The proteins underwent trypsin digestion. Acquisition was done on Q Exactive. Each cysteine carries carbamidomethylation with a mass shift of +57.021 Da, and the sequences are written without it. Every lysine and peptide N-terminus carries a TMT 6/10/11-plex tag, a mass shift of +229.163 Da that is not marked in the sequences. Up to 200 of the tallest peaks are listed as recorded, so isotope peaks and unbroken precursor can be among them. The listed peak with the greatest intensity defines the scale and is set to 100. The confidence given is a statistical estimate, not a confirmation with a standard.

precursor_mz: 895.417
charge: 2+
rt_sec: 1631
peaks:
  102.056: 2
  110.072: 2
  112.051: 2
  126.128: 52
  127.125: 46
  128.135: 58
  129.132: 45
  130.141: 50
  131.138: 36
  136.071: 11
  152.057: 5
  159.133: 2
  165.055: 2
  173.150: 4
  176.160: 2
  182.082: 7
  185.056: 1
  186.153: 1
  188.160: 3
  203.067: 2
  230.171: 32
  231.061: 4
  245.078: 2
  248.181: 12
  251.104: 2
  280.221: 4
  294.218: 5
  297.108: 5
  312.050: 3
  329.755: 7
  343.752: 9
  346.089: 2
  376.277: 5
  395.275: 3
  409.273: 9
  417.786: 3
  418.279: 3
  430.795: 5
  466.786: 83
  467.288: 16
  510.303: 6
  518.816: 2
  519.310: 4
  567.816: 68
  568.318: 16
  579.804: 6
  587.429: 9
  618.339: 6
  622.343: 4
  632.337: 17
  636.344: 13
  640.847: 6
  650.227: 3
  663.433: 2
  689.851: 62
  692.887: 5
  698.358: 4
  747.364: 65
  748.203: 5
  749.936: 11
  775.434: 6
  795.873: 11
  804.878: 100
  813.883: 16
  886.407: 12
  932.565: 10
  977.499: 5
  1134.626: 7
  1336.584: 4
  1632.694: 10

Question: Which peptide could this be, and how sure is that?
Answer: {"KVMDSDEDDDY": "99%"}

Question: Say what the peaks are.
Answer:
804.88	b10^2
567.82	b6^2
747.36	b9^2
689.85	b8^2
128.14	reporter
126.13	reporter
130.14	reporter
127.13	reporter
129.13	reporter
131.14	reporter
230.17	whole tag
632.34	b7^2
568.32	b6^2 iso1
886.41	parent-18^2
795.87	b10-18^2
932.57	b4
587.43	b1
1134.63	b6
182.08	y1
510.30	b5^2
297.11	y2
231.06	int(DD)
203.07	int(DS)
346.09	int(DDD)
245.08	int(DE)
102.06	immonium E
185.06	int(DS-18)

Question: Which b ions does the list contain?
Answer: b1, b4, b5, b6, b7, b8, b9 and b10.

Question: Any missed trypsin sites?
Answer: 1, located after K1.

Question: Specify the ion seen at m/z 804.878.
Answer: m/z 804.878 represents b10^2, namely the first 10 residues (KVMDSDEDDD), charge 2+.